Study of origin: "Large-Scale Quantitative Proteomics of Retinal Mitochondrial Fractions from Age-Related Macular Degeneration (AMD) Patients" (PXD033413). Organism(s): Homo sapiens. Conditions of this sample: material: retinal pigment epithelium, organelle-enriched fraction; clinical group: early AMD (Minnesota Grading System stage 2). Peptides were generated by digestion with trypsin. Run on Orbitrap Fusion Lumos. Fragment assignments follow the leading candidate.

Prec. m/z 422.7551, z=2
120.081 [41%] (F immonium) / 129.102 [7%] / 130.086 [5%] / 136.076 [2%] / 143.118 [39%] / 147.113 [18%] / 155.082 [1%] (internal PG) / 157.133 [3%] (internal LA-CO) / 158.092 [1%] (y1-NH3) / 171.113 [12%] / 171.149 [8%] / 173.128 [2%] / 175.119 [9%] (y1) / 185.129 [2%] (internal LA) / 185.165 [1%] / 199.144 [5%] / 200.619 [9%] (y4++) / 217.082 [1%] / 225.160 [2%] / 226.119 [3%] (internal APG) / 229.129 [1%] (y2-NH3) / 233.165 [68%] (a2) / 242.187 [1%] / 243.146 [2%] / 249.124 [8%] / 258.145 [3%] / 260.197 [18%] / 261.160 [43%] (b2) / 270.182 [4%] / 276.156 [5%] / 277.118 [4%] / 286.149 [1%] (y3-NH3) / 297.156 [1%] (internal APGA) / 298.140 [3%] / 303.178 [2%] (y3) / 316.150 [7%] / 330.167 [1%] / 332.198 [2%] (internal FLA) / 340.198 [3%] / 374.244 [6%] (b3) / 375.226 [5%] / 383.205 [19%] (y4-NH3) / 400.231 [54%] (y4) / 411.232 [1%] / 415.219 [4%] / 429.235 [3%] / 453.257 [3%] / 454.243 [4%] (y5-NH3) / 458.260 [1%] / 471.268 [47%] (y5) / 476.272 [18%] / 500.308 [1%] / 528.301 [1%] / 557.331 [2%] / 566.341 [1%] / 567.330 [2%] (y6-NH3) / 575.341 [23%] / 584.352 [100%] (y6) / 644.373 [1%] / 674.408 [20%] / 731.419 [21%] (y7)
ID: LFLAPGAR (prob. 99%)
Mods: none
Chemical formula: C40H65N11O9
Precursor error: -1.2 ppm
Explained intensity: 64%
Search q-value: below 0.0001
Precursor neutral mass: 843.496 Da
Residues the ladder does not order: G6-A7
Apparently also in the isolation window: GLVVTDLK/2 at m/z 422.76, with y1 147.113, b2 171.113, y2 260.197, b3 270.182, y3 375.226, y4 476.272, y5 575.341, y6 674.408